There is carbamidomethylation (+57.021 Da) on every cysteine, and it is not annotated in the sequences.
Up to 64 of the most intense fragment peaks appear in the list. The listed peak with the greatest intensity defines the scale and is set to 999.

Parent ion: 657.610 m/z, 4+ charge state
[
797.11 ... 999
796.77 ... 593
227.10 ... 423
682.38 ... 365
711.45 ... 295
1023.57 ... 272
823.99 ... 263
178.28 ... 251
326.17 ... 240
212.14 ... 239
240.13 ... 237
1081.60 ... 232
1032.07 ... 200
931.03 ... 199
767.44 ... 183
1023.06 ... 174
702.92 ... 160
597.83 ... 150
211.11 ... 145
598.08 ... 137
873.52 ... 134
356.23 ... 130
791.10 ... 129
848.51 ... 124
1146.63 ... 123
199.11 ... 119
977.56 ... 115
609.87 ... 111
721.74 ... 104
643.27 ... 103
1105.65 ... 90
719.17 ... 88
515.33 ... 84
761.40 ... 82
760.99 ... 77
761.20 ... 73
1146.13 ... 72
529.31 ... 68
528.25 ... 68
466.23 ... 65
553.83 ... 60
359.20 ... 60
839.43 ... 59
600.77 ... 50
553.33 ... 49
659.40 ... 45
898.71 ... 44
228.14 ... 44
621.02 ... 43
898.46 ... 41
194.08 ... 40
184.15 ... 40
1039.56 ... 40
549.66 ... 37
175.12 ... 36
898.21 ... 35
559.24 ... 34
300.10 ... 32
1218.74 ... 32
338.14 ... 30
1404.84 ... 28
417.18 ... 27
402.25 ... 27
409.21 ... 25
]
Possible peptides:
1. VQPEVWDVLESVIREHPVLLNR | probable, 90%
Calculated monoisotopic mass: 2626.4231 Da; Intensity explained: 12%; Bonds covered: 7 of 21; Precursor neutral mass: 2626.411 Da; Order taken from the database: V1-Q2, P3-R14, P17-V18, L20-N21
Marked peaks: y1+ (175.12), b2-NH3+ (211.11), b2+ (228.14), y6++ (356.23), y3+ (402.25), y4+ (515.33), y6+ (711.45), y7+ (848.51), y8+ (977.56)

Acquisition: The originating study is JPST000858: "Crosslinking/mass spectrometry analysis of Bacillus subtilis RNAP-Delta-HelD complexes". Sample details: organism: Bacillus subtilis; material: purified RNA polymerase complex; genotype: RNAP from helD and rpoE (delta) deletion strain; treatment: delta and HelD added; extract: SEC-enriched crosslinked peptides; fraction: SEC fraction 5. The proteins underwent trypsin digestion. MS/MS acquired on Orbitrap Fusion Lumos.